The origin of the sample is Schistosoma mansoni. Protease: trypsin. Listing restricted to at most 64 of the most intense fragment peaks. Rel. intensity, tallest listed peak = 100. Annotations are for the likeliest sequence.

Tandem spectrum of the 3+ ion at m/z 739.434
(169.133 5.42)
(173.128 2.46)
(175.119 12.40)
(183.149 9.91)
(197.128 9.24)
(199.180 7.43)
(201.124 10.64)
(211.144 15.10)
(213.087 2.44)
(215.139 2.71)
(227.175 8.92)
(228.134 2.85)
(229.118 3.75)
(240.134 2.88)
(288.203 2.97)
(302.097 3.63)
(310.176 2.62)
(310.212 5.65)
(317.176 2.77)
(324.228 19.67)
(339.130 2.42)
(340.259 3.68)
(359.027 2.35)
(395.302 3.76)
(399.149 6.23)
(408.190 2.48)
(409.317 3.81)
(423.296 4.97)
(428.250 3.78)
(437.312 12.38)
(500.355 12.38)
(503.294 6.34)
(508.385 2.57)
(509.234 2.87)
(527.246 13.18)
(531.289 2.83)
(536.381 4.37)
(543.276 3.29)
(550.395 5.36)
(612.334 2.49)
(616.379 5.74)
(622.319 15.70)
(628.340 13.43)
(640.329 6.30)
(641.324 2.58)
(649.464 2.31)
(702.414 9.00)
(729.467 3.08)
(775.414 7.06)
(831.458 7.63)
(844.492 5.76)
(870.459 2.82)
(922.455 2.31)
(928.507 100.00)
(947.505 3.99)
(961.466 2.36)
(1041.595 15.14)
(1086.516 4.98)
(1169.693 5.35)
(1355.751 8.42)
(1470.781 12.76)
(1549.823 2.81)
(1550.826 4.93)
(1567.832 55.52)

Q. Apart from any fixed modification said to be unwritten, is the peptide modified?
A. Modified: yes (deamidation on N8).

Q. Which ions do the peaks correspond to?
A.
| m/z | ion |
|---|---|
| 175.119 | y1 +R |
| 288.203 | y2 +I |
| 500.355 | y4 +VI |
| 702.414 | y6 +SD |
| 831.458 | y7 +E |
| 928.507 | y8 +P |
| 1041.595 | y9 +L |
| 1169.693 | y10 +K |
| 1355.751 | y12 +GE |
| 1470.781 | y13 +N[Deamidated] |
| 1567.832 | y14 +P |
| 197.128 | b2 +VP |
| 310.212 | b3 +L |
| 423.296 | b4 +L |
| 536.381 | b5 +L |
| 649.464 | b6 +L |
| 1549.823 | y14-H2O |
| 775.414 | y14-H2O++ |
| 169.133 | a2 |
| 395.302 | a4 |
| 508.385 | a5 |
| 183.149 | internal PL-CO |
| 199.180 | internal LL-CO |
| 211.144 | internal PL |
| 213.087 | internal PN[Deamidated] |
| 227.175 | internal LL |
| 302.097 | internal N[Deamidated]GE |
| 324.228 | internal PLL |
| 340.259 | internal LLL |
| 399.149 | internal PN[Deamidated]GE |
| 428.250 | internal GEKL |
| 437.312 | internal PLLL |
| 527.246 | internal PN[Deamidated]GEK |
| 550.395 | internal PLLLL |
| 640.329 | internal PN[Deamidated]GEKL |
| 1550.826 | y14-H2O M+1 |

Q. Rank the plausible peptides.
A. VPLLLLPN[Deamidated]GEKLPESDVIIR, 0.98

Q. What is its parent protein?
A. Glutathione transferase (G4M1D8), residues 65 to 84 (shared; other genes: 1).

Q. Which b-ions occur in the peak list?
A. b2, b3, b4, b5 and b6.